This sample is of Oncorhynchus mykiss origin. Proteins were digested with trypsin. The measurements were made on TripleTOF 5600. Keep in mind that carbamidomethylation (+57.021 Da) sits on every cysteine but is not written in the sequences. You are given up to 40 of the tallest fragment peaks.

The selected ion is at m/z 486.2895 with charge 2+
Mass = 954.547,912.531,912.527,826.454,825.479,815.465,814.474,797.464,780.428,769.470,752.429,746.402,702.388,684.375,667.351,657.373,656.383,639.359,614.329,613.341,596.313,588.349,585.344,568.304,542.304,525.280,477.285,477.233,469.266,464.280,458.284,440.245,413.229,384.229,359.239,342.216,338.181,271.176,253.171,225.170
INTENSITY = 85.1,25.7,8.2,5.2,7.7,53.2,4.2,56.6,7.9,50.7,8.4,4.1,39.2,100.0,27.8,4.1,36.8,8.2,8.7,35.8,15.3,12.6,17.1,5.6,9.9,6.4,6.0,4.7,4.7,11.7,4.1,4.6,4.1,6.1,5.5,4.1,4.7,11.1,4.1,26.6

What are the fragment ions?
b7 684.375 | b8 797.464 | y8 815.465 | a8 769.470 | y7 702.388 | a7 656.383 | b6 613.341 | b7-17 667.351 | a6 585.344 | b6-17 596.313 | y6 588.349 | y2-17 271.176 | b5 542.304 | b8-17 780.428 | b5-17 525.280 | b3 384.229 | p-18(2+) 477.285 | y3 359.239 | y3-17 342.216 | b2-17 253.171

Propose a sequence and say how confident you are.
1. RINTGAAIR: 99%

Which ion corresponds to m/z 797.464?
m/z 797.464 is b8: the first 8 residues (RINTGAAI), charge 1+.

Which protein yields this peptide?
Collagen alpha-3(VI) chain (A0A8C7T7K8), residues 4373 to 4381 (shared; other genes: 5).

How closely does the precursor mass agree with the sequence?
The mass error is -2.8 ppm, as the calculated m/z is 486.2909.

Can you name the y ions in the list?
y3, y6, y7 and y8.